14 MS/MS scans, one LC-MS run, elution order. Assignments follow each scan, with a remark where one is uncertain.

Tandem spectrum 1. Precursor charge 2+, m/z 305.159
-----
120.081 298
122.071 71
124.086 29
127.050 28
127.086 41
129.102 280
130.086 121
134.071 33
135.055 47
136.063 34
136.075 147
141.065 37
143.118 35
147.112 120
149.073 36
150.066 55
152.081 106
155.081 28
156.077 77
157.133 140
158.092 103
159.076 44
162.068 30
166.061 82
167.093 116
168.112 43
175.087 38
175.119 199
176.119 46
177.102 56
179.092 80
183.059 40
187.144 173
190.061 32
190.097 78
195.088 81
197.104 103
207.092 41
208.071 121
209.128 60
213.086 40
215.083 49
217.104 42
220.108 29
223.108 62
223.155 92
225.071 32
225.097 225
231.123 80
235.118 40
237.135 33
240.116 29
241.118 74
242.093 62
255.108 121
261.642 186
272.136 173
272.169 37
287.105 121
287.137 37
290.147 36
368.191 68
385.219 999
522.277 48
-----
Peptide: unassigned

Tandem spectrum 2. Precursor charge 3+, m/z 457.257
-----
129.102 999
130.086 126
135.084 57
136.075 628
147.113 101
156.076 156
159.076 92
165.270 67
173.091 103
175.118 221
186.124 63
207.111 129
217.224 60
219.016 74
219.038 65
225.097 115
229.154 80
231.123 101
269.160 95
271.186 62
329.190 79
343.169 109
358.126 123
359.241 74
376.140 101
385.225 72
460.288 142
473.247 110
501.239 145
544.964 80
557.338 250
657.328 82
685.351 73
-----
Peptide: RADSAPSKPTIAR
Probability: 95%
Next best: nothing close
Chemical formula: C57H100N20O19
Annotation:
175.118,y1
343.169,b3
359.241,y3
460.288,y4
473.247,a5
501.239,b5
557.338,y5

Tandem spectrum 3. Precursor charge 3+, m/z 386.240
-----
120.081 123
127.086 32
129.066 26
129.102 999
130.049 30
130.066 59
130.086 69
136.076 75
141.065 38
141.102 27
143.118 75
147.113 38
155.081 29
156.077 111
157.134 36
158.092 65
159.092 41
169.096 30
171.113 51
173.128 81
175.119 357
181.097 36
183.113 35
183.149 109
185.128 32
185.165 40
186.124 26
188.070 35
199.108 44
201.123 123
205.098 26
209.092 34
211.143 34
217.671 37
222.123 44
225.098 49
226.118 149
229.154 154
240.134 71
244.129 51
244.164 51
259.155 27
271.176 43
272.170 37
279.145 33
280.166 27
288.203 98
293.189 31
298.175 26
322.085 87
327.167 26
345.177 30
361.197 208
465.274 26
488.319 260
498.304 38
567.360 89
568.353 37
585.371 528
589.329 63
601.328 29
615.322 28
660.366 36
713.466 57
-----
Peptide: KVTDKPTVIR
Probability: 98%
Next best: nothing close
Chemical formula: C51H93N15O15
Annotation:
158.092,y1-NH3
175.119,y1
211.143,b2-NH3
271.176,y2-NH3
280.166,PTV-H2O internal
288.203,y2
293.189,y5²⁺
298.175,PTV internal
327.167,TDK-H2O internal
345.177,TDK internal
465.274,y8²⁺
488.319,y4
567.360,y5-H2O
585.371,y5
713.466,y6

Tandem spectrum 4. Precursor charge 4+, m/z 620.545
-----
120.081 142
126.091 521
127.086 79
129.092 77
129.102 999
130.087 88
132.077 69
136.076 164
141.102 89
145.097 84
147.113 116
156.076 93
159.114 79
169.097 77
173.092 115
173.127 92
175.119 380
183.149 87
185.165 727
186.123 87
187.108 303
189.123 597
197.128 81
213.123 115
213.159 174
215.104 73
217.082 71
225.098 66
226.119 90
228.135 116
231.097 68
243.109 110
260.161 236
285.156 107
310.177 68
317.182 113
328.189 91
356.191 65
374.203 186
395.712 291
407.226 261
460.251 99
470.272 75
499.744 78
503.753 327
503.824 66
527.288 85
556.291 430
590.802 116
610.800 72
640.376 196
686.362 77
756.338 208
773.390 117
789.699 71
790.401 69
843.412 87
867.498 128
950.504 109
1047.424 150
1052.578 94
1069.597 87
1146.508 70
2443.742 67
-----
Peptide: LVDVSEERSEDVDTDSSRSPTR
Probability: 90%
Next best: nothing close
Chemical formula: C98H163N31O44
Annotation:
175.119,y1
185.165,a2
213.159,b2
310.177,b3-H2O
328.189,b3
356.191,y3-NH3
395.712,y7²⁺
460.251,y4
499.744,b9-NH3²⁺
503.753,y9²⁺
610.800,y11²⁺
686.362,y6-NH3
756.338,y20³⁺
773.390,y7-NH3

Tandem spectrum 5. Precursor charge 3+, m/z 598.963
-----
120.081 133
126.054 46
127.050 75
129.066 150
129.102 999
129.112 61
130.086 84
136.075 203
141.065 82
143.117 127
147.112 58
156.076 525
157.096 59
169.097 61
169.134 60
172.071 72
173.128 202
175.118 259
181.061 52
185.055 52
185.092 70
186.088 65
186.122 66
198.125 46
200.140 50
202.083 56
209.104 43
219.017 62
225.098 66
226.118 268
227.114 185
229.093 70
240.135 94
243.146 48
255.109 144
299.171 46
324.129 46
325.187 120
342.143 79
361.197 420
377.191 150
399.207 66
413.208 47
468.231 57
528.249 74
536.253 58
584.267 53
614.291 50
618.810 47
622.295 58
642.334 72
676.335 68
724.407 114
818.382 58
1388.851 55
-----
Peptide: unidentified

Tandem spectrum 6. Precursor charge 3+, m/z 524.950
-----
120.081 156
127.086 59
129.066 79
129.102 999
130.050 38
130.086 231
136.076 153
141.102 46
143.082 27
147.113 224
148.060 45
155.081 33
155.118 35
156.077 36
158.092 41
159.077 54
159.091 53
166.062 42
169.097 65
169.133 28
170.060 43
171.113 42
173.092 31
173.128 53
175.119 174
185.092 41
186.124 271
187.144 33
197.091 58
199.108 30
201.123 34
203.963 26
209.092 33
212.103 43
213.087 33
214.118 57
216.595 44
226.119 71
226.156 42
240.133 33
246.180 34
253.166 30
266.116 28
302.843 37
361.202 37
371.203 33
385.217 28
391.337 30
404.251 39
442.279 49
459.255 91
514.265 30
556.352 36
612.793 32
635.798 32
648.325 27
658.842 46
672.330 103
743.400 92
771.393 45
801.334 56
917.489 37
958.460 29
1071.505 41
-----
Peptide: AGKNVADLRDETGVK
Probability: 99%
Next best: nothing close
Chemical formula: C65H113N21O24
Annotation:
120.081,b3-H2O²⁺
129.066,b2
129.102,y1-H2O
130.086,y1-NH3
147.113,y1
240.133,b3-NH3
246.180,y2
371.203,b4
385.217,b8²⁺
404.251,y4
459.255,y8²⁺
514.265,LRDE internal
648.325,y6
658.842,y12²⁺

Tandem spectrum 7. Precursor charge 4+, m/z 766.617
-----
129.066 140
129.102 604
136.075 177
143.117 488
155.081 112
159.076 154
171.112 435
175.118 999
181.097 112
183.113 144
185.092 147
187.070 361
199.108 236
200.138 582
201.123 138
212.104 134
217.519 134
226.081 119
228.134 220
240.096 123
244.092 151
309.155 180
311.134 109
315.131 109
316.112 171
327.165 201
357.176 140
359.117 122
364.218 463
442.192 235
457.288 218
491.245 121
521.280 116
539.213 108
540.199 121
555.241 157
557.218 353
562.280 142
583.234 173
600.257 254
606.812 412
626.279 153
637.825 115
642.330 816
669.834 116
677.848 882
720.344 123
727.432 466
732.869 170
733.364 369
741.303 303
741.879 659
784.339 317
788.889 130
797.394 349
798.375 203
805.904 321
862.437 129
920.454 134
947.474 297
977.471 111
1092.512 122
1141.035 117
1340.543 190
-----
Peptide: no reliable match

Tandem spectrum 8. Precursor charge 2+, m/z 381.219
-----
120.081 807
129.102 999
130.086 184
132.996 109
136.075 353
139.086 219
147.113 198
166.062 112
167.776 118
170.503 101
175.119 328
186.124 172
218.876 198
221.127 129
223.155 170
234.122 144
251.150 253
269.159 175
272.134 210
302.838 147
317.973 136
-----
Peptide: not identified

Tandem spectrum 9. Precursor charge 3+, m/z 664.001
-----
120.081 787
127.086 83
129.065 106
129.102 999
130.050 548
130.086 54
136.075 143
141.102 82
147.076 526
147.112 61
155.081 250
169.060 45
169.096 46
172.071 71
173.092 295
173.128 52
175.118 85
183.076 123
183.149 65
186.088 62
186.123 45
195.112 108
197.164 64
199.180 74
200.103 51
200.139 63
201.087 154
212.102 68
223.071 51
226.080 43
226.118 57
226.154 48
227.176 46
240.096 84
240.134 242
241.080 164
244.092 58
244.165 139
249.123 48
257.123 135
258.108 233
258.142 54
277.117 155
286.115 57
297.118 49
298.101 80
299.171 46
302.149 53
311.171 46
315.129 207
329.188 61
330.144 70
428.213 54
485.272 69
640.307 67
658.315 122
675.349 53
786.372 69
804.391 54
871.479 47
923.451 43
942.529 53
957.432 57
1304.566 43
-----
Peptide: EAFEKAQQENEKLIGQQ
Probability: 90%
Next best: nothing close
Chemical formula: C85H136N24O31
Annotation:
120.081,Imm-F
129.065,y1-H2O
130.050,y1-NH3
147.076,y1
173.092,a2
183.076,b2-H2O
186.088,GQ internal
199.180,LI-CO internal
200.103,AQ internal
200.139,KA internal
201.087,b2
226.080,EN-H2O internal
227.176,LI internal
244.092,EN internal
249.123,FE-CO internal
257.123,y2-H2O
258.108,y2-NH3
277.117,FE internal
299.171,IGQ internal
315.129,y3-NH3
330.144,b3-H2O
428.213,y4-NH3
485.272,NEKL internal
658.315,precursor-NH3³⁺
786.372,b7-H2O
804.391,b7
1304.566,b11

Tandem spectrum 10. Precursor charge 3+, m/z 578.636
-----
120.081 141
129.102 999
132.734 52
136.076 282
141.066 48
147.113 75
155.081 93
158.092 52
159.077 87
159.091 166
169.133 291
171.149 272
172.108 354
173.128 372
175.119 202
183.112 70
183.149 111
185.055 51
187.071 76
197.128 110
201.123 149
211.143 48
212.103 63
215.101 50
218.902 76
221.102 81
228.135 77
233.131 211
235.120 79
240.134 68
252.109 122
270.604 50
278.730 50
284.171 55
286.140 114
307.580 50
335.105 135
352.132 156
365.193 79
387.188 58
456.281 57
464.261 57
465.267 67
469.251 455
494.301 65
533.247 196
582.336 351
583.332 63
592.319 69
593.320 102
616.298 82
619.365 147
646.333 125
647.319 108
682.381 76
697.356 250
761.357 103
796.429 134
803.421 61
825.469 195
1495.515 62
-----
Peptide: no confident match

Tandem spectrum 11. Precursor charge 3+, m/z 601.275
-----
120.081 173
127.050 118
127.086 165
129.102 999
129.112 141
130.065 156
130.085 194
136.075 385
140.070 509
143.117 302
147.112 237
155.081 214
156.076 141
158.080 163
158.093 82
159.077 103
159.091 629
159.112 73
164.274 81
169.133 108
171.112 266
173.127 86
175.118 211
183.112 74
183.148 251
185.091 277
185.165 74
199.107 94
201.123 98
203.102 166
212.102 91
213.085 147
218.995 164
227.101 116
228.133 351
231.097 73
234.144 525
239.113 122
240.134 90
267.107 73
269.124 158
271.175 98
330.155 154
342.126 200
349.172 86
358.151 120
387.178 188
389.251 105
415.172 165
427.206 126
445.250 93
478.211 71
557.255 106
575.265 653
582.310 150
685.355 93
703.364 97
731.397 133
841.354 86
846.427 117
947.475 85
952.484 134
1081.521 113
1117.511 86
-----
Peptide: ETPGGGWGGGGWKPEDSK
Probability: 90%
Next best: nothing close
Chemical formula: C79H112N22O27; Protein: Chitin-binding type-2 domain-containing protein (ALT_1314, A0AAN4PDA5)
Annotation:
129.102,y1-H2O
130.085,y1-NH3
147.112,y1
159.091,Imm-W
203.102,a2
212.102,PGG internal
213.085,b2-H2O
231.097,b2
234.144,y2
269.124,PGGG internal
342.126,PED internal
349.172,y3
358.151,GGGW internal
478.211,y4
557.255,y5-H2O
575.265,y5
685.355,y6-H2O
703.364,y6
1117.511,y11

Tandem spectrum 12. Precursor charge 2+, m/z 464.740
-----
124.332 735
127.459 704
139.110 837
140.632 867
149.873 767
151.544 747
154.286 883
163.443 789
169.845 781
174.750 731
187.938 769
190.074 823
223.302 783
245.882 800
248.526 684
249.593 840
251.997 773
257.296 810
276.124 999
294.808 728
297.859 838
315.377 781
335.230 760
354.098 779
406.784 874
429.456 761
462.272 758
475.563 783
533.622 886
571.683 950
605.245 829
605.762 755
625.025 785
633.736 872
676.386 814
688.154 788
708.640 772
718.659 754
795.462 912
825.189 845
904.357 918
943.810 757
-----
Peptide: unknown

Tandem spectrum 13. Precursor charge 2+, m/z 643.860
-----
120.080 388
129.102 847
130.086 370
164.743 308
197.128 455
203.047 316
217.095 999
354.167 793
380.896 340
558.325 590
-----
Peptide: KTLEWAQVSPK
Probability: 55%
Next best: nothing close
Annotation:
129.102,y1-H2O
130.086,y1-NH3
558.325,y5

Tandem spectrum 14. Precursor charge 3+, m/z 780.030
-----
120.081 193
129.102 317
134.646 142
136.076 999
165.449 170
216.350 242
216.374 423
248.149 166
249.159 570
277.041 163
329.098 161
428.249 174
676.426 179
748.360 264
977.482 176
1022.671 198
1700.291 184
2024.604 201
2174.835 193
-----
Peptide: no reliable match

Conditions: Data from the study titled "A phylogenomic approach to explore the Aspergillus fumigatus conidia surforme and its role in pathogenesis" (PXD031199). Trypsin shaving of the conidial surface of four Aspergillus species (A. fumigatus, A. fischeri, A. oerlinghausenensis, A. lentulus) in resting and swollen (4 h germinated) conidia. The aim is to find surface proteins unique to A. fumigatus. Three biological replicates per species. Experimental condition: material: conidial surface peptides (trypsin shaving); medium: potato dextrose agar. The protein sample was treated with trypsin for digestion. Acquisition instrument: Q Exactive HF.